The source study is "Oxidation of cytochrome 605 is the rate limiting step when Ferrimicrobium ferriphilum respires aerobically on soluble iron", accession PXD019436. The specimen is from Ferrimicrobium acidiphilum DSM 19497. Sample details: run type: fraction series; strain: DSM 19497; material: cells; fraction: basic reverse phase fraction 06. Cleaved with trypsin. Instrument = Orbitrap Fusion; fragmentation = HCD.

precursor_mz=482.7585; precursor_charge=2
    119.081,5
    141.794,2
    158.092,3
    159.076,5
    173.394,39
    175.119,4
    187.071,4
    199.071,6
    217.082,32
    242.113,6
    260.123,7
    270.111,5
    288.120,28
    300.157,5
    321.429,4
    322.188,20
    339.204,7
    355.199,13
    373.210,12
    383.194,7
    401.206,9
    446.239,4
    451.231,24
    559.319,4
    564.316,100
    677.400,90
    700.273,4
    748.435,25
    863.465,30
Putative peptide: TN(deam)AIIEFR [confident]
PTMs: deamidation on N2 | Monoisotopic mass: 963.5025 Da | Error: -0.1 ppm | Matched intensity: 84% | Bonds covered: 7 of 7 | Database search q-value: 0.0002 | Taxon: Ferrimicrobium acidiphilum | Observed mass: 963.502 Da | Order not fixed by the main ion series: none
Marked peaks: 158.092 -> y1-NH3, 159.076 -> internal N(deam)A-CO, 175.119 -> y1, 187.071 -> internal N(deam)A, 199.071 -> b2-H2O, 217.082 -> b2, 260.123 -> a3, 270.111 -> b3-H2O, 288.120 -> b3, 300.157 -> internal N(deam)AI, 322.188 -> y2, 339.204 -> y5^2, 373.210 -> a4, 383.194 -> b4-H2O, 401.206 -> b4, 451.231 -> y3, 564.316 -> y4, 677.400 -> y5, 748.435 -> y6, 863.465 -> y7